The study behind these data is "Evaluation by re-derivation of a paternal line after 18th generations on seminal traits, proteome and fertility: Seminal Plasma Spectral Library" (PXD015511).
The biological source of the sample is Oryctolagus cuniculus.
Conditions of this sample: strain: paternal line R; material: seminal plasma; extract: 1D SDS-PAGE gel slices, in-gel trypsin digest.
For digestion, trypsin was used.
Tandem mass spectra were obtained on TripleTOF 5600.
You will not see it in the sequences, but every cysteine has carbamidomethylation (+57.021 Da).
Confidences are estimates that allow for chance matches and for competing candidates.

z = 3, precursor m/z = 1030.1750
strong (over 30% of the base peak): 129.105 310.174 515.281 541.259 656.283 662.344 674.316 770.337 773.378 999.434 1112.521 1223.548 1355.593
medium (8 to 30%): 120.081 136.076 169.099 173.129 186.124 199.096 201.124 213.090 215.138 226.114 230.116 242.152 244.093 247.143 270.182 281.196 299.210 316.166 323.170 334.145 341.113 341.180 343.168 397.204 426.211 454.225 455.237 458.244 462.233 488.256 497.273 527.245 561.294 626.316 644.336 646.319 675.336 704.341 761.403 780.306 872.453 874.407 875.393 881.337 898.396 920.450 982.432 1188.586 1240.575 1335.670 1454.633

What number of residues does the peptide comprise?
Number of residues: 28.

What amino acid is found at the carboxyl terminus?
That is lysine (K).

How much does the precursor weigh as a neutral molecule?
3087.503 Da, from (m/z − 1.00728) × 3.

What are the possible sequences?
1) GKLTDFPDKGEFVVTVDQLTQNDSGSYK (99%)

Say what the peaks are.
120.081 → imm. F
136.076 → imm. Y
169.099 → b2-NH3
173.129 → internal-VT-CO
186.124 → b2
201.124 → internal-VT
215.138 → internal-LT
244.093 → internal-DQ
247.143 → internal-FV
281.196 → b3-H2O
299.210 → b3
310.174 → y2
323.170 → b6-NH3++
341.180 → internal-PDK
397.204 → y3
454.225 → y4
462.233 → internal-KGEF
497.273 → b5-H2O
515.281 → b5
527.245 → internal-PDKGE
541.259 → y5
644.336 → b6-H2O
656.283 → y6
662.344 → b6
674.316 → internal-PDKGEF
770.337 → y7
898.396 → y8
999.434 → y9
1112.521 → y10
1188.586 → b11
1223.548 → y11-NH3
1240.575 → y11
1335.670 → b12
1355.593 → y12

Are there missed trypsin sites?
Number missed: 2, directly after K2 and K9.

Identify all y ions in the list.
y2, y3, y4, y5, y6, y7, y8, y9, y10, y11 and y12.

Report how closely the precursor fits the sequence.
The error is -0.2 ppm relative to the theoretical m/z of 1030.1752.